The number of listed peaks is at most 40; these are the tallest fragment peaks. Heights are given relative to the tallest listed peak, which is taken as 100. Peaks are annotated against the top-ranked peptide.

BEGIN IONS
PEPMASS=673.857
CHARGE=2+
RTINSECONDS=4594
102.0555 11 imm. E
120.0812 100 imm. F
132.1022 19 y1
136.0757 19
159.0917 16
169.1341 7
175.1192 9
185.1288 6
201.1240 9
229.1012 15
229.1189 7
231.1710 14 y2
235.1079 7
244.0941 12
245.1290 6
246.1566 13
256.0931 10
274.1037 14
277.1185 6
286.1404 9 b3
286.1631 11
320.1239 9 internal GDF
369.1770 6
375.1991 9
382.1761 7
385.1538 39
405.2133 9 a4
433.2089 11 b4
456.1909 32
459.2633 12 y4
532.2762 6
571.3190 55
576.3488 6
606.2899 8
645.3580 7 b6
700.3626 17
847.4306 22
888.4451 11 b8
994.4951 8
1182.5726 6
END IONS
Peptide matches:
1. IGDFIVNEPMVL - 98%
Mods: none
Monoisotopic mass: 1345.6952 Da
Intensity explained: 35%
Cleavages seen: 6 of 11
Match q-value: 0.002
Protein match: Sorbitol dehydrogenase (LOC116290256, A0A6P8HKA1)
Position in protein: 54-65
Peptide ends: one end was not made by the enzyme
Order not fixed by the main ion series: I1-D3, I5-V6, N7-E8, P9-M10

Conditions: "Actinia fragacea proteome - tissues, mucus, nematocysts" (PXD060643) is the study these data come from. Biological source: Actinia fragacea. The sample: extract: SDT buffer protein extract, trypsin digest. The enzyme used for digestion was trypsin. Fragment spectra were generated by HCD and measured on Q Exactive HF.